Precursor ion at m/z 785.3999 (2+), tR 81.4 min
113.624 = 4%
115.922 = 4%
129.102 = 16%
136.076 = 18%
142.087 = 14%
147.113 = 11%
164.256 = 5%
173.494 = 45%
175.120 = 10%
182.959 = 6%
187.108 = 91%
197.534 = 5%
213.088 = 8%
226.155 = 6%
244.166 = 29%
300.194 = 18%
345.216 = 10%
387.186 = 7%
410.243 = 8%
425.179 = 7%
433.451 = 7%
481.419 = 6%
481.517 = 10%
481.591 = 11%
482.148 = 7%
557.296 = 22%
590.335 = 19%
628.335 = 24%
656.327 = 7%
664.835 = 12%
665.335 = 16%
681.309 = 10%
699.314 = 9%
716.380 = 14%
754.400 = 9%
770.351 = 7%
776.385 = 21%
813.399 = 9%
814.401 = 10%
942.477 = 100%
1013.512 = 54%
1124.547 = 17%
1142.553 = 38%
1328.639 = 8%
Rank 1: AGLK(+58.01)EAPEGWQTPK
Conf.: moderate, 75%
Next best: anything else (very low, 25%)
Precursor neutral mass: 1568.785 Da
Fragment ions: 942.48 (y8); 1013.51 (y9); 1142.55 (y10); 244.17 (y2); 628.34 (b6); 557.30 (b5); 300.19 (int LK(+58.01)); 1124.55 (y10-H2O); 665.34 (y11++ isotope); 129.10 (y1-H2O); 716.38 (y6); 664.84 (y11++); 147.11 (y1); 345.22 (y3); 699.31 (int PEGWQT); 410.24 (b4-H2O); 1328.64 (y11); 656.33 (y11-NH3++); 226.16 (y2-H2O)

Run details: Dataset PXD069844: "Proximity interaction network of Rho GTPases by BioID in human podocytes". The biological material was derived from Homo sapiens. Recorded for this sample: material: immortalized podocytes, streptavidin pulldown; treatment: BioID bait Rac1; genotype: wild type. Digestion of the proteins employed trypsin. These spectra were measured on Orbitrap Fusion.